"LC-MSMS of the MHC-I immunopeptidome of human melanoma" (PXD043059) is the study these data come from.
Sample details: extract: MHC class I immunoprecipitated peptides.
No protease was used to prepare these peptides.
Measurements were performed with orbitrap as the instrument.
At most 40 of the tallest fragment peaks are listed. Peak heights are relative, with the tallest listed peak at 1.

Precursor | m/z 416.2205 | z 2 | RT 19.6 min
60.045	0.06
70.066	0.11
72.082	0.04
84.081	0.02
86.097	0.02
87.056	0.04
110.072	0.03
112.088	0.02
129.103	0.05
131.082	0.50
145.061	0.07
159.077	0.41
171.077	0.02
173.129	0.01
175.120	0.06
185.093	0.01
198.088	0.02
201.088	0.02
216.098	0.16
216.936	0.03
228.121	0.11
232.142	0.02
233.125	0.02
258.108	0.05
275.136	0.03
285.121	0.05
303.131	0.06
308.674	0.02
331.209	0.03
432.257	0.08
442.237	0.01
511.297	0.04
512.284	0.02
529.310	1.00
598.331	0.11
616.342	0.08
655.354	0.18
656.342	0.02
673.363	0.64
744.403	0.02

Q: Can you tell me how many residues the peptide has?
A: Residue count: 9.

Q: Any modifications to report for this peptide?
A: No, there is none to report.

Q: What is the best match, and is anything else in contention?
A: SAGSPTVGR
P(correct): 99%

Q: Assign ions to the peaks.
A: 175.12 y1, 232.14 y2, 331.21 y3, 432.26 y4, 529.31 y5, 616.34 y6, 308.67 y6++, 673.36 y7, 744.40 y8, 159.08 b2, 216.10 b3, 303.13 b4, 511.30 y5-H2O, 512.28 y5-NH3, 598.33 y6-H2O, 655.35 y7-H2O, 656.34 y7-NH3, 198.09 b3-H2O, 285.12 b4-H2O, 60.05 a1, 131.08 a2, 275.14 a4, 145.06 int(GS), 185.09 int(SP), 70.07 immonium P, 72.08 immonium V, 112.09 immonium R-NH3

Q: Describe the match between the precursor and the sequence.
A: From the calculated m/z, 416.2196, an error of +2.2 ppm follows.

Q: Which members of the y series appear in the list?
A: y1, y2, y3, y4, y5, y6, y7 and y8.

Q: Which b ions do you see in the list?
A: b2, b3 and b4.

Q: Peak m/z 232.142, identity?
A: The annotation at m/z 232.142 is y2, which stands for the last 2 residues (GR), charge 1+.